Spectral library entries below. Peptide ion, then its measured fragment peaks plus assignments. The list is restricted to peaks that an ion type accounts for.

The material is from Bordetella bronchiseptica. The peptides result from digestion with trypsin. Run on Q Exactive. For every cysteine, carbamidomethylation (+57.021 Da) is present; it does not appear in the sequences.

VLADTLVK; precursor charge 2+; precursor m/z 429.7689
<pre>
129.103, int 259 (y1-H2O)
130.087, int 100 (y1-NH3)
147.113, int 206 (y1)
185.165, int 1000 (a2)
213.160, int 199 (b2)
228.170, int 47 (y2-H2O)
246.182, int 272 (y2)
270.107, int 208 (internal-ADT-H2O)
288.120, int 414 (internal-ADT)
312.155, int 90 (internal-DTL-H2O)
314.206, int 58 (internal-TLV)
330.167, int 38 (internal-DTL)
359.266, int 58 (y3)
401.202, int 253 (internal-LADT)
460.314, int 162 (y4)
500.275, int 50 (b5)
575.339, int 91 (y5)
646.377, int 514 (y6)
759.468, int 178 (y7)
</pre>
Estimated confidence: 99%